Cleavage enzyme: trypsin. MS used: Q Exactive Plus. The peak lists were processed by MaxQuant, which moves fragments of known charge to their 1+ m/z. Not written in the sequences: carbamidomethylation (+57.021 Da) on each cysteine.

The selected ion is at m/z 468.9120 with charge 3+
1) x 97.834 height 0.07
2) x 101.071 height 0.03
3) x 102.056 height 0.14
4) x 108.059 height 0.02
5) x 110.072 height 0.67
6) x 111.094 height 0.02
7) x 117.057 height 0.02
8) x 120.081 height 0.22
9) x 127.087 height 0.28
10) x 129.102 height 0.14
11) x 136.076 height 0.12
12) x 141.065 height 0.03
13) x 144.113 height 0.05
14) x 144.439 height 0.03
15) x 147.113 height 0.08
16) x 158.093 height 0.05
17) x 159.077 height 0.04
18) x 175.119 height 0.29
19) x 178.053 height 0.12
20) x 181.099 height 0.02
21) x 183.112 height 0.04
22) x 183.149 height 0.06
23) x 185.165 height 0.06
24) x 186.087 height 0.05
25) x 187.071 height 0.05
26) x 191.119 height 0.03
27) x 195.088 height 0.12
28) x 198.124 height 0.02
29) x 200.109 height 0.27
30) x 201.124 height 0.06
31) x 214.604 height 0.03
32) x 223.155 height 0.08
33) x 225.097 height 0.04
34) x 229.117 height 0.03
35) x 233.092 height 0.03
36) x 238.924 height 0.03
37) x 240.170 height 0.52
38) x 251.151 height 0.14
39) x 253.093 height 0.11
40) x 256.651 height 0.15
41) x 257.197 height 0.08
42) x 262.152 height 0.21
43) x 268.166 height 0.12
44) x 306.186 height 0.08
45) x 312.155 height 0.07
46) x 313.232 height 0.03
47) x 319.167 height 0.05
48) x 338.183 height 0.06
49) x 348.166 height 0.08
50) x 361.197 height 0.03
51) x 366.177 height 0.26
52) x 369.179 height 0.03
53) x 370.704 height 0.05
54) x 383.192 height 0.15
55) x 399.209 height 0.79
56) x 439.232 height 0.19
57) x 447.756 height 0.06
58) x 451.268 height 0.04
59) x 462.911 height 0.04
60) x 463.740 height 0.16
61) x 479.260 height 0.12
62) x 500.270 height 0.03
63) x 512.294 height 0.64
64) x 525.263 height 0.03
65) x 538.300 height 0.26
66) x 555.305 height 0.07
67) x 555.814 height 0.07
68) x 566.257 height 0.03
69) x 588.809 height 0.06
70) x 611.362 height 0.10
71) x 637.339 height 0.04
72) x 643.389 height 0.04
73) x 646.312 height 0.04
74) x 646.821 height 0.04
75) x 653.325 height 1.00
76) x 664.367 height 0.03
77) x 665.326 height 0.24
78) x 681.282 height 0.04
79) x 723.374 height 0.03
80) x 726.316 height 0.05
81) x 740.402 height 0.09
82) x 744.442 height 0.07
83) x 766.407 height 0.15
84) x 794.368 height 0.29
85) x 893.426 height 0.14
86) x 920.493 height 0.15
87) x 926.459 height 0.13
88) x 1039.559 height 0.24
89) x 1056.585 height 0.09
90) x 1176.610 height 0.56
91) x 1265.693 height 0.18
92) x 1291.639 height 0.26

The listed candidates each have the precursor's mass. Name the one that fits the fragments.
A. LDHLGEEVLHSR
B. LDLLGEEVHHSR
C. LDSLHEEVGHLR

It is A, LDHLGEEVLHSR. Count of matched b and y ions: 23 for A, 10 for B and 7 for C.

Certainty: high, 99%
Interpreted peaks:
mz,ion
399.209,y(3)
110.072,H immonium
512.294,y(4)
1176.610,y(10)
794.368,b(7)
175.119,y(1)
200.109,y(3)(2+)
366.177,b(3)
1291.639,y(11)
665.326,b(6)
1039.559,y(9)
262.152,y(2)
463.740,y(8)(2+)
256.651,y(4)(2+)
102.056,E immonium
893.426,b(8)
251.151,int(HL)
926.459,y(8)
479.260,b(4)
253.093,int(DH)
611.362,y(5)
740.402,y(6)
348.166,b(3)-H2O
306.186,y(5)(2+)
223.155,int(HL-CO)
201.124,a(2)
588.809,y(10)(2+)
338.183,a(3)
187.071,int(GE)
370.704,y(6)(2+)
158.093,y(1)-NH3
225.097,int(HS)
451.268,a(4)
646.312,y(11)(2+)
462.911,p-H2O(3+)
159.077,int(GE-CO)
723.374,y(6)-NH3
229.117,b(2)